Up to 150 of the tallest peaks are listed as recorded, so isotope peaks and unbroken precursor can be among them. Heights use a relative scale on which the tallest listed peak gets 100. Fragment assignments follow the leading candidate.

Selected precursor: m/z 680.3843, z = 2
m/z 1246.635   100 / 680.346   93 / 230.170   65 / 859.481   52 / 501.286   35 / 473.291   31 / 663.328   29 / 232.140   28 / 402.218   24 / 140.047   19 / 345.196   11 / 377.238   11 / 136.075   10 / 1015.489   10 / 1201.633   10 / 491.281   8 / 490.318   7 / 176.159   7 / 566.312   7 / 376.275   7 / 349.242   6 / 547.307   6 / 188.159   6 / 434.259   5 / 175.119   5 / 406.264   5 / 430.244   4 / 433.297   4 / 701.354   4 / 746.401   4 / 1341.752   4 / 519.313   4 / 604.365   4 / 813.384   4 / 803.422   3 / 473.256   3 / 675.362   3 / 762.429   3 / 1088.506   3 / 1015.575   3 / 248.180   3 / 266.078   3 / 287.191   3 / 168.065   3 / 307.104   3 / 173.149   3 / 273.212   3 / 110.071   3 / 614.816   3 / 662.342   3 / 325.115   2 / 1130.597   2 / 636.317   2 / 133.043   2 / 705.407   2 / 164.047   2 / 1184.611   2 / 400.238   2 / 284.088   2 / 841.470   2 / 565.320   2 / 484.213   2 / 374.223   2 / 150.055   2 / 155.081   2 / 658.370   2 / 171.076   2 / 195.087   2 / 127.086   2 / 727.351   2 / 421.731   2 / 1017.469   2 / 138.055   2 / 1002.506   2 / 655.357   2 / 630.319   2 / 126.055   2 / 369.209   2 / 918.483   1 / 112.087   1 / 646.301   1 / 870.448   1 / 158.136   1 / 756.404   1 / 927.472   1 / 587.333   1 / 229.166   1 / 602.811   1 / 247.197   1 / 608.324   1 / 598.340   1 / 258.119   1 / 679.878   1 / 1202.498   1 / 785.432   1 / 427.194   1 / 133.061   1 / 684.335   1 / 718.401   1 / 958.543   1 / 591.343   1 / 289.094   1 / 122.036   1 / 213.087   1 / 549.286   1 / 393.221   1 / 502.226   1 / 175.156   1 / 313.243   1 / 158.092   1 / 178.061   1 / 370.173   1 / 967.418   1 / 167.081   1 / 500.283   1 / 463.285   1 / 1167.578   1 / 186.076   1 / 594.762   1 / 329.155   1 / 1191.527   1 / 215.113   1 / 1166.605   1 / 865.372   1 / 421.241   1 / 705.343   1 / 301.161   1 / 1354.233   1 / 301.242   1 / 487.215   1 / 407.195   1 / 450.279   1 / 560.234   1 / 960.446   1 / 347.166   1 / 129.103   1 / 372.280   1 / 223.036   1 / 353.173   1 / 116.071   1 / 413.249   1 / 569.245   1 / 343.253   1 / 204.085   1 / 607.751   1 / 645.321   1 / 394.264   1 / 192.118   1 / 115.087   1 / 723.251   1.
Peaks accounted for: 230.17 cleaved tag | 859.48 y7 | 501.29 b3 | 473.29 a3 | 402.22 b2 | 345.20 b1 | 490.32 y3 | 376.28 y1 | 430.24 y7++ | 433.30 y2 | 604.37 y4 | 762.43 y6 | 1015.58 y9 | 705.41 y5 | 841.47 y7-H2O | 484.21 internal PGTNGG | 374.22 a2 | 421.73 y7-NH3++ | 655.36 b5 | 870.45 b7 | 756.40 b6 | 927.47 b8 | 587.33 y4-NH3 | 598.34 b4 | 427.19 internal PGTNG | 958.54 y8 | 370.17 internal PGTN | 421.24 y7-H2O++
First choice: [TMT6plex]-DGVPGTNGGK[TMT6plex]
Posterior probability: 99%
Modifications: a TMT 6/10/11-plex tag on the N-terminus and a TMT 6/10/11-plex tag on K10
Molecular formula: C52[13C]8H100N14[15N]2O19
Theoretical neutral mass: 1358.7560 Da
Precursor error: -1.4 ppm
Share of listed intensity explained: 34%
Bond coverage: 9 of 9
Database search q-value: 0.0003
From protein: Fibrillar collagen NC1 domain-containing protein (NEMVEDRAFT_v1g240903, A7RV65)
Residues: 849-858
Precursor neutral mass: 1358.754 Da

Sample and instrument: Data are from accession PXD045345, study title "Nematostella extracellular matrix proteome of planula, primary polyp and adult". The sample originates from Nematostella vectensis. Experimental condition: material: decellularized mesoglea (extracellular matrix). Proteolytic enzyme: trypsin. The spectra were recorded on Q Exactive.